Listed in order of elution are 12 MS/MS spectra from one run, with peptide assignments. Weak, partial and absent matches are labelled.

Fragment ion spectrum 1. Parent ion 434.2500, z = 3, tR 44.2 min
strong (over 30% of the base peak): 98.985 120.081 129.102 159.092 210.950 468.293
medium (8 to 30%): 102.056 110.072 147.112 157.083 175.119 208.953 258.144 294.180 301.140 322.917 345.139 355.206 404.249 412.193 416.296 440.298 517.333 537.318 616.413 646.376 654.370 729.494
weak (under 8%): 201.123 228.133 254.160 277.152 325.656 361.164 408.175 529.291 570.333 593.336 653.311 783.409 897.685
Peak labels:
m/z 147.112: y1+
m/z 404.249: y3+
m/z 517.333: y4+
m/z 646.376: y5+
m/z 254.160: b2+
m/z 355.206: b3+
m/z 468.293: b4+
m/z 654.370: b5+
m/z 783.409: b6+
m/z 129.102: y1-H2O+
m/z 258.144: y2-H2O+
m/z 440.298: a4+
m/z 102.056: immonium E
m/z 159.092: immonium W
Leading candidate: RPTLWEIKEK isolated at M+1 (confidence 99%)
Bonds covered: 7 of 9; Neutral mass: 1299.728 Da (M+1 peak)

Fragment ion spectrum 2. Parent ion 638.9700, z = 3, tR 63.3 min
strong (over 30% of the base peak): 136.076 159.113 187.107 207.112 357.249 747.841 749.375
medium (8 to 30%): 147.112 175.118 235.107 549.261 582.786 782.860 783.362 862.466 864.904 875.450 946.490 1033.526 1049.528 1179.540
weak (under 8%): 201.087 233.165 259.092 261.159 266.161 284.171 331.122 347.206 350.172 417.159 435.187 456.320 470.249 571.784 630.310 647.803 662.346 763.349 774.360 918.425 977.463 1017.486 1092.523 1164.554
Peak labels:
m/z 147.112: y1+
m/z 284.171: y2+
m/z 470.249: y3+
m/z 875.450: y7+
m/z 946.490: y8+
m/z 1033.526: y9+
m/z 1164.554: y10+
m/z 582.786: y10++
m/z 782.860: y14++
m/z 187.107: b2+
m/z 350.172: b3+
m/z 266.161: y2-H2O+
m/z 774.360: y14-NH3++
m/z 159.113: a2+
m/z 201.087: internal AE
m/z 207.112: internal YA-CO
m/z 235.107: internal YA
m/z 259.092: internal EE
m/z 435.187: internal YAAE
m/z 136.076: immonium Y
m/z 783.362: y14++ M+1
Leading candidate: SVYAAEEMSAGGYKWHK isolated at M+1 (confidence 99%)
Bonds covered: 9 of 16; Neutral mass: 1913.888 Da (M+1 peak)

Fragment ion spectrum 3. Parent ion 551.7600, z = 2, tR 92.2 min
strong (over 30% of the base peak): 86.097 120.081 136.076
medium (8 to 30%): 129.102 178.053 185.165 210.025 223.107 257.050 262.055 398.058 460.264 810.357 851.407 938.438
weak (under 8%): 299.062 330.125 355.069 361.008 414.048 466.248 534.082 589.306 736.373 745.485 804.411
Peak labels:
m/z 460.264: y3+
m/z 589.306: y4+
m/z 736.373: y5+
m/z 851.407: y6+
m/z 938.438: y7+
m/z 223.107: a2+
m/z 120.081: immonium F
m/z 136.076: immonium Y
Leading candidate: YSDFEWVR isolated at M+1 (confidence 95%)
Bonds covered: 5 of 7; Neutral mass: 1101.505 Da (M+1 peak)

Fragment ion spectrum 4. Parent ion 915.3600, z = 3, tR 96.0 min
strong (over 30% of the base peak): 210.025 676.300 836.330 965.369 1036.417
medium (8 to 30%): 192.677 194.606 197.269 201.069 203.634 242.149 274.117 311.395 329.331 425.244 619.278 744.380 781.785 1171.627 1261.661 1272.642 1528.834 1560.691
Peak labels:
m/z 619.278: y6+
m/z 676.300: y7+
m/z 836.330: y8+
m/z 965.369: y9+
m/z 1036.417: y10+
m/z 274.117: internal SW
Leading candidate: C(cam)TGTWYTSSWSEC(cam)TAEC(cam)GGGSQDR isolated at M+1 (confidence 60%)
Neutral mass: 2743.058 Da (M+1 peak)

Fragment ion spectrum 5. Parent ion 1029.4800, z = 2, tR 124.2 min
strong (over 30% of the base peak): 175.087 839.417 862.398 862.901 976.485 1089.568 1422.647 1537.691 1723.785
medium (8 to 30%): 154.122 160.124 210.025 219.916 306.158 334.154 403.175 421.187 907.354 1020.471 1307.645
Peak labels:
m/z 839.417: y7+
m/z 976.485: y8+
m/z 1089.568: y9+
m/z 1307.645: y11+
m/z 1422.647: y12+
m/z 1537.691: y13+
m/z 1723.785: y15+
m/z 862.398: y15++
m/z 334.154: b2+
m/z 421.187: b3+
m/z 403.175: b3-H2O+
m/z 306.158: a2+
m/z 1020.471: p-NH3++
m/z 862.901: y15++ M+1
Leading candidate: FWSVDDSMIHTEYSALR isolated at M+1 (confidence 99%)
Bonds covered: 8 of 16; Neutral mass: 2056.945 Da (M+1 peak)

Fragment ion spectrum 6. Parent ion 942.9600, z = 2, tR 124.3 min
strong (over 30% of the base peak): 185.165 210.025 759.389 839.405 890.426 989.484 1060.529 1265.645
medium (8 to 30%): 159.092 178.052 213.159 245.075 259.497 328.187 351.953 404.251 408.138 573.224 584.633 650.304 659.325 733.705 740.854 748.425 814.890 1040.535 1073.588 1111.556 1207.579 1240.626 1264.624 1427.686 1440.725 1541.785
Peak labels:
m/z 404.251: y4+
m/z 759.389: y7+
m/z 890.426: y8+
m/z 989.484: y9+
m/z 1060.529: y10+
m/z 1207.579: y11+
m/z 1264.624: y12+
m/z 1427.686: y13+
m/z 213.159: b2+
m/z 328.187: b3+
m/z 185.165: a2+
m/z 245.075: internal DE
m/z 408.138: internal DEY
Leading candidate: LVDEYGFAVMPEEGSIK isolated at M+1 (confidence 99%)
Bonds covered: 10 of 16; Neutral mass: 1883.905 Da (M+1 peak)

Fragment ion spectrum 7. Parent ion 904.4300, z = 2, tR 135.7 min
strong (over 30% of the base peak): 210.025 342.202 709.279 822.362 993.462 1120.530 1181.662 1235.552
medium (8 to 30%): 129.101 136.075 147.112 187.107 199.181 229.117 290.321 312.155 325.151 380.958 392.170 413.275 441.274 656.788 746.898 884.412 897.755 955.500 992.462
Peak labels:
m/z 392.170: y3+
m/z 709.279: y6+
m/z 822.362: y7+
m/z 992.462: y9+
m/z 1120.530: y10+
m/z 1235.552: y11+
m/z 342.202: b3+
m/z 441.274: b4+
m/z 199.181: a2+
m/z 413.275: a4+
m/z 229.117: internal ID
m/z 993.462: y9+ M+1
Leading candidate: LIDVMDQGLIGMEGC(cam)R isolated at M+1 (confidence 99%)
Bonds covered: 8 of 15; Neutral mass: 1806.845 Da (M+1 peak)

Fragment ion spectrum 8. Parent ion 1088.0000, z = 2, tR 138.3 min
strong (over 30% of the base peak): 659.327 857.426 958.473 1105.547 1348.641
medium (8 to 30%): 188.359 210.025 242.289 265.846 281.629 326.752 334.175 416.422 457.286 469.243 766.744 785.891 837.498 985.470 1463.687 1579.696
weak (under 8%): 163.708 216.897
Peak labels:
m/z 659.327: y5+
m/z 857.426: y7+
m/z 958.473: y8+
m/z 1105.547: y9+
m/z 1348.641: y11+
m/z 334.175: b3+
Leading candidate: IGYYVDDGWFTPTPVC(cam)QR isolated at M+1 (confidence 90%)
Bonds covered: 6 of 17; Neutral mass: 2173.985 Da (M+1 peak)

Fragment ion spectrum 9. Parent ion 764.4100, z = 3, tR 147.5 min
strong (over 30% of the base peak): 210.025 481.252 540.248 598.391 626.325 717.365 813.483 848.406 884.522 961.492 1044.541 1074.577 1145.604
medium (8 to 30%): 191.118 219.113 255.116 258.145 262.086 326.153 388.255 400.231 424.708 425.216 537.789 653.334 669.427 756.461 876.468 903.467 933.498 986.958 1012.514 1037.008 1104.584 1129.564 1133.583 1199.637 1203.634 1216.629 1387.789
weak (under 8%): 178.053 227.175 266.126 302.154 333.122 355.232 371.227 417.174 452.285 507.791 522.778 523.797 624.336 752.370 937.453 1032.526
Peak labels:
m/z 388.255: y3+
m/z 598.391: y5+
m/z 669.427: y6+
m/z 756.461: y7+
m/z 813.483: y8+
m/z 884.522: y9+
m/z 1044.541: y10+
m/z 522.778: y10++
m/z 1216.629: y12+
m/z 717.365: b7+
m/z 848.406: b8+
m/z 424.708: b8++
m/z 961.492: b9+
m/z 481.252: b9++
m/z 1074.577: b10+
m/z 537.789: b10++
m/z 1145.604: b11+
m/z 258.145: y2-NH3+
m/z 371.227: y3-NH3+
m/z 933.498: a9+
m/z 227.175: internal LL
m/z 262.086: internal TC(cam)
m/z 302.154: internal GLM
m/z 333.122: internal ATC(cam)
m/z 355.232: internal LLQ
m/z 452.285: internal PLLQ
Leading candidate: ARDFGGLMLLATC(cam)AGSAPLLQK isolated at M+1 (confidence 99%)
Bonds covered: 12 of 21; Neutral mass: 2290.208 Da (M+1 peak)

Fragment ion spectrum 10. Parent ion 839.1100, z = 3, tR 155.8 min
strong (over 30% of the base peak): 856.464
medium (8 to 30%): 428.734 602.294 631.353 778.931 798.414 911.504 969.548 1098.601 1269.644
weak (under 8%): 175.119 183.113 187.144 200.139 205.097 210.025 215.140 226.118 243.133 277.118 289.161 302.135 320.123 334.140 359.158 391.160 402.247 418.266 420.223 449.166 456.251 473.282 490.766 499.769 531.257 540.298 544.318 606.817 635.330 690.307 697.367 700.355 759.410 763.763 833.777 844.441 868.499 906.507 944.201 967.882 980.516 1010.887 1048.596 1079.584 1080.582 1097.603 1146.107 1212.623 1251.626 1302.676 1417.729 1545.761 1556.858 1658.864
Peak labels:
m/z 175.119: y1+
m/z 289.161: y2+
m/z 402.247: y3+
m/z 473.282: y4+
m/z 544.318: y5+
m/z 631.353: y6+
m/z 759.410: y7+
m/z 856.464: y8+
m/z 428.734: y8++
m/z 969.548: y9+
m/z 1098.601: y10+
m/z 1302.676: y12+
m/z 1417.729: y13+
m/z 531.257: b5+
m/z 602.294: b6+
m/z 798.414: b8+
m/z 911.504: b9+
m/z 1097.603: b11+
m/z 1212.623: b12+
m/z 1269.644: b13+
m/z 1545.761: b15+
m/z 1658.864: b16+
m/z 456.251: y4-NH3+
m/z 420.223: y8-NH3++
m/z 700.355: y13-H2O++
m/z 980.516: b10-H2O+
m/z 1079.584: b11-H2O+
m/z 1080.582: b11-NH3+
m/z 1251.626: b13-H2O+
m/z 205.097: internal FG
m/z 215.140: internal EI-CO
m/z 226.118: internal PQ
m/z 243.133: internal EI
m/z 277.118: internal FE
m/z 302.135: internal SVD
m/z 320.123: internal DGF
m/z 334.140: internal GFE
m/z 359.158: internal SVDG
m/z 449.166: internal DGFE
Leading candidate: TPFGQAPVLSVDGFEIPQSAAINR isolated at M+1 (confidence 98%)
Bonds covered: 17 of 23; Neutral mass: 2514.308 Da (M+1 peak)

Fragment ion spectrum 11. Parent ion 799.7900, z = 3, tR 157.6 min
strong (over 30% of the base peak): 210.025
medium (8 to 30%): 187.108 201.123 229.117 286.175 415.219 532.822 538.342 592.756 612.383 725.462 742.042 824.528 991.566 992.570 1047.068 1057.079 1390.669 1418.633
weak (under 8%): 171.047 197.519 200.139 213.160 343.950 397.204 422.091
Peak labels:
m/z 612.383: y5+
m/z 725.462: y6+
m/z 824.528: y7+
m/z 991.566: y16++
m/z 187.108: b2+
m/z 286.175: b3+
m/z 415.219: b4+
m/z 397.204: b4-H2O+
Leading candidate: SVVEFLENKEFHLVINLPIR isolated at M+1 (confidence 90%)
Bonds covered: 6 of 19; Neutral mass: 2396.348 Da (M+1 peak)

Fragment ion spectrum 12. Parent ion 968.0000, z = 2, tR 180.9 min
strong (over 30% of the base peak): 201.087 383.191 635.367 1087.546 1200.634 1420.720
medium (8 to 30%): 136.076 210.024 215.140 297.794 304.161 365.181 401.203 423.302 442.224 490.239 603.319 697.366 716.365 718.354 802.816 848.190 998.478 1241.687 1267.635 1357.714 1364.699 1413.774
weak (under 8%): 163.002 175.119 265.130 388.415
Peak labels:
m/z 175.119: y1+
m/z 304.161: y2+
m/z 490.239: y3+
m/z 603.319: y4+
m/z 718.354: y5+
m/z 1087.546: y9+
m/z 1200.634: y10+
m/z 1420.720: y12+
m/z 201.087: b2+
m/z 401.203: b4+
m/z 383.191: b4-H2O+
m/z 716.365: b7-H2O+
m/z 136.076: immonium Y
Leading candidate: EAISIGYLGNVVDLWER isolated at M+1 (confidence 99%)
Bonds covered: 10 of 16; Neutral mass: 1933.985 Da (M+1 peak)

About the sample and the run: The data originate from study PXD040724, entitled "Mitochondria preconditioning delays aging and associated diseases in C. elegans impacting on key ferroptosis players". The sample was obtained from Caenorhabditis elegans. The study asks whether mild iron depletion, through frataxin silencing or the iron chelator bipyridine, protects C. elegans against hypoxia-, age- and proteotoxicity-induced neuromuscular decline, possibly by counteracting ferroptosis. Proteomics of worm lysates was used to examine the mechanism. Experimental condition: material: whole worms; extract: tryptic digest of worm lysate. Protease used: trypsin. Instrument for these spectra: Q Exactive.